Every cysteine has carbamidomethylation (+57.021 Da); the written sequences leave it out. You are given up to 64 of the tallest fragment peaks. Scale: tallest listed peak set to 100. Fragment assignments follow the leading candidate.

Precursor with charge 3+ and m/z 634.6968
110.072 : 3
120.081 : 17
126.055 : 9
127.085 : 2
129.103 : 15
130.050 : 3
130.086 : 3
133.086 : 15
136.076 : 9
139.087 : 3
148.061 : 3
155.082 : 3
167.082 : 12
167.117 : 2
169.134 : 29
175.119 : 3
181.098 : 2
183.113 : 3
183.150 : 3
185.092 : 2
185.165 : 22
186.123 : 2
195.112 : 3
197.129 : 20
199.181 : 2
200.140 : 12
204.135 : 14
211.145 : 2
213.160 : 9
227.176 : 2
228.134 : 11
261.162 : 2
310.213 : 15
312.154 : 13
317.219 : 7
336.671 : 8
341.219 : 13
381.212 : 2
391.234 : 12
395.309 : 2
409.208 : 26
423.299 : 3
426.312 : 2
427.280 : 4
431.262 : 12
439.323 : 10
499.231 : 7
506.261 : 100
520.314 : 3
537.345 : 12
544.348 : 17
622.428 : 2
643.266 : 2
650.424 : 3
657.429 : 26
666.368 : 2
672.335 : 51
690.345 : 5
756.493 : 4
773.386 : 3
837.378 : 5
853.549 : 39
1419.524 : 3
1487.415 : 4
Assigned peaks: 204.135 is y2 +GK; 317.219 is y3 +I; 431.262 is y4 +N; 544.348 is y5 +L; 657.429 is y6 +I; 756.493 is y7 +V; 853.549 is y8 +P; 427.280 is y8^2; 213.160 is b2 +IV; 310.213 is b3 +P; 129.103 is y1-18; 130.086 is y1-17; 186.123 is y2-18; 185.165 is a2; 312.154 is PVD internal; 341.219 is ILN internal; 391.234 is VPPP internal; 409.208 is PPVD internal; 423.299 is PVIL internal; 506.261 is PPPVD internal; 650.424 is PVILNI internal
Peptide: IVPPPVDPSM(ox)PVILNIGK
Confidence: almost certain, 98%
Alternative assignments: none in contention
Mods: oxidation on M10
Chemical formula: C88H148N20O24S
Calculated mass: 1901.0696 Da
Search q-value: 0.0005
From protein: ATP-dependent RNA helicase A (Dhx9, O70133)
Protein positions: 299-316

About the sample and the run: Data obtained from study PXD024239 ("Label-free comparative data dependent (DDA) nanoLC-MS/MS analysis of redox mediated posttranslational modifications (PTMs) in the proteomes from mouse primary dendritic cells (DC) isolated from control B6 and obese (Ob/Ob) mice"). The sample derives from Mus musculus. Digestion was done with trypsin. Instrument of acquisition: Q Exactive HF.